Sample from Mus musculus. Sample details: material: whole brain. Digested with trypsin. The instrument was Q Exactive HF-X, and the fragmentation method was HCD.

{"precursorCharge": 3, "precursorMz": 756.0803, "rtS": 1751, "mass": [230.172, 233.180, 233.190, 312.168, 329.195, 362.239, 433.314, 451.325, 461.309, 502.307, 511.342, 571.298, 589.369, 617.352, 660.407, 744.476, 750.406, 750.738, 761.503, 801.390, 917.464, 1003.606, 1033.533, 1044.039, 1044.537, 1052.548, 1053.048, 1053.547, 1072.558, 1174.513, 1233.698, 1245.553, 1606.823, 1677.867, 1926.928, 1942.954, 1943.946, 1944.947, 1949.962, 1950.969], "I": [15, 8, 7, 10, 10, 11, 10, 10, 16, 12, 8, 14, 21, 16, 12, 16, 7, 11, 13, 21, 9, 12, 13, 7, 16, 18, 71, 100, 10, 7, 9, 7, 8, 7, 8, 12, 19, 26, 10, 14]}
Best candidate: (+304.21)-GVQAGNSDTEGGQPGRK(+304.21) (confident)
Monoisotopic mass: 2265.1959 Da
Precursor mass error: +10.2 ppm
Share of listed intensity explained: 32%
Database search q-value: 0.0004
Protein: Apoptotic chromatin condensation inducer in the nucleus (Acin1, Q9JIX8)
Position in protein: 832-848
Neutral mass: 2265.219 Da
Stretches of unproven order: G5-D8, T9-E10, G11-Q13, P14-R16
Labelled peaks: b_1 at 362.239, a_2 at 433.314, y_1 at 451.325, b_2 at 461.309, y_7^2 at 502.307, b_3 at 589.369, y_9^2 at 617.352, b_4 at 660.407, y_4-NH3 at 744.476, precursor-NH3^3 at 750.406, precursor-NH3^3 13C at 750.738, y_4 at 761.503, y_7 at 1003.606, b_8 at 1033.533, y_9 at 1233.698, y_13 at 1606.823, y_14 at 1677.867